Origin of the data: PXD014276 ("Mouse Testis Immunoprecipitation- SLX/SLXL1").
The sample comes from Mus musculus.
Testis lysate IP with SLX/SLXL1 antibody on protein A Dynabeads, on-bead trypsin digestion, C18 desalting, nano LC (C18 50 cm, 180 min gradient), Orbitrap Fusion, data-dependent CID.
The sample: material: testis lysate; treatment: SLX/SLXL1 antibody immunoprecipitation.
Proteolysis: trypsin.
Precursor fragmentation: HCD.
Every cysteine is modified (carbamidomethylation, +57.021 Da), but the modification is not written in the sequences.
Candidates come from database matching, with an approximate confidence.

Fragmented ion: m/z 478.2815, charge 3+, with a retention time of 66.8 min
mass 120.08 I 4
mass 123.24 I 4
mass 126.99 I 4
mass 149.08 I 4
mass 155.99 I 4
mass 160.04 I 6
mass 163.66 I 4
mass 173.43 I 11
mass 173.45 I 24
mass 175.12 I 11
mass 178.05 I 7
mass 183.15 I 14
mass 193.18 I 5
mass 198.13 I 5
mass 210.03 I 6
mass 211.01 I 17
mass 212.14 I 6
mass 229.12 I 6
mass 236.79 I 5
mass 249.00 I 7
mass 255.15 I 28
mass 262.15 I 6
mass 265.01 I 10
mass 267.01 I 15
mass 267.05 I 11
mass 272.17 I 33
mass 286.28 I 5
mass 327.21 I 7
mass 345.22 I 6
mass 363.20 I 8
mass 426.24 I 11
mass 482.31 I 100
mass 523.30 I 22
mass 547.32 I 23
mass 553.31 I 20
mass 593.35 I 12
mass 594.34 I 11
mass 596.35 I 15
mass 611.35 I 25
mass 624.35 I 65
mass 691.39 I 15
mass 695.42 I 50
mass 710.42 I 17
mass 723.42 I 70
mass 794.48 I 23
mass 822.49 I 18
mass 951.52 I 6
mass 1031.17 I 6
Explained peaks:
* 482.31 = y4
* 723.42 = b7
* 624.35 = b6
* 695.42 = a7
* 272.17 = y2
* 255.15 = y2-NH3
* 611.35 = y5
* 553.31 = b5
* 822.49 = b8
* 710.42 = y6
* 596.35 = a6
* 593.35 = y5-H2O
* 175.12 = y1
* 327.21 = b3
* 951.52 = b9
* 229.12 = int(VE)
Candidate: AVRPEAVVEPIPR
Certainty: almost certain
PTMs: none
Formula: C64H109N19O18
Monoisotopic mass: 1431.8198 Da
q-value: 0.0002
From protein: PAS domain containing repressor 1 (Pasd1, J9JI72)
Observed mass: 1431.823 Da
Order not shown by the fragments: A1-R3, P4-E5, P10-I11